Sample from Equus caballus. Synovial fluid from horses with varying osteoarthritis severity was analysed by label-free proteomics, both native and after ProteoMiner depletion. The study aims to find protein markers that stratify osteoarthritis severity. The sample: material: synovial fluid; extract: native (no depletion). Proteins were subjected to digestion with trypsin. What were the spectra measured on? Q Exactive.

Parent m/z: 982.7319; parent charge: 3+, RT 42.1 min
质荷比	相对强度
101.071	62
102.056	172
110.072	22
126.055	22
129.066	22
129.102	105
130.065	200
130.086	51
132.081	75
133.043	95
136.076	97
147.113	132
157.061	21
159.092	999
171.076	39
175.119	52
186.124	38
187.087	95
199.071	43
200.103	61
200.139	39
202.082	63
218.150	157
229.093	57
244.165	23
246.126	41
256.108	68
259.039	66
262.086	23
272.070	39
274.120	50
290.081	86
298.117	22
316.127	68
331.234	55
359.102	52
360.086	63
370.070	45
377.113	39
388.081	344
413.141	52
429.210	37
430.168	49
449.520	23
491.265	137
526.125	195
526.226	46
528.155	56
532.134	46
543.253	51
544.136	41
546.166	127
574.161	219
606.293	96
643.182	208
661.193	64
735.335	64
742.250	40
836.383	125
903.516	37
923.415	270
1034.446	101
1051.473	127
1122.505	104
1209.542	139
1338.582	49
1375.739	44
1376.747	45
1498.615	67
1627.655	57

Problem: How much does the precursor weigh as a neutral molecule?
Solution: 2945.174 Da, obtained as 3 × (m/z − 1.00728).

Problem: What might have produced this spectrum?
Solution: C[Carbamidomethyl]DEWSVNSGGNIEC[Carbamidomethyl]ESAQSTEDC[Carbamidomethyl]IAK
Posterior probability: 98%

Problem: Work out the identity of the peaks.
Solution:
m/z 101.071: Q immonium
m/z 102.056: E immonium
m/z 129.102: y1-H2O
m/z 130.086: y1-NH3
m/z 133.043: a1
m/z 147.113: y1
m/z 159.092: W immonium
m/z 200.103: int(AQ)
m/z 200.139: y2-H2O
m/z 202.082: int(NS)
m/z 218.150: y2
m/z 229.093: int(GGN)
m/z 246.126: int(WS-CO)
m/z 256.108: int(WS-H2O)
m/z 262.086: int(EC[Carbamidomethyl]-CO)
m/z 272.070: int(EC[Carbamidomethyl]-H2O)
m/z 274.120: int(WS)
m/z 290.081: int(EC[Carbamidomethyl])
m/z 298.117: int(EW-H2O)
m/z 316.127: int(EW)
m/z 331.234: y3
m/z 377.113: a3
m/z 491.265: y4
m/z 606.293: y5
m/z 735.335: y6
m/z 836.383: y7
m/z 923.415: y8
m/z 1034.446: y9-NH3
m/z 1051.473: y9
m/z 1122.505: y10
m/z 1209.542: y11
m/z 1338.582: y12
m/z 1498.615: y13
m/z 1627.655: y14

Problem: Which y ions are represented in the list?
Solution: y1, y2, y3, y4, y5, y6, y7, y8, y9, y10, y11, y12, y13 and y14.

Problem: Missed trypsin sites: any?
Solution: The peptide contains none.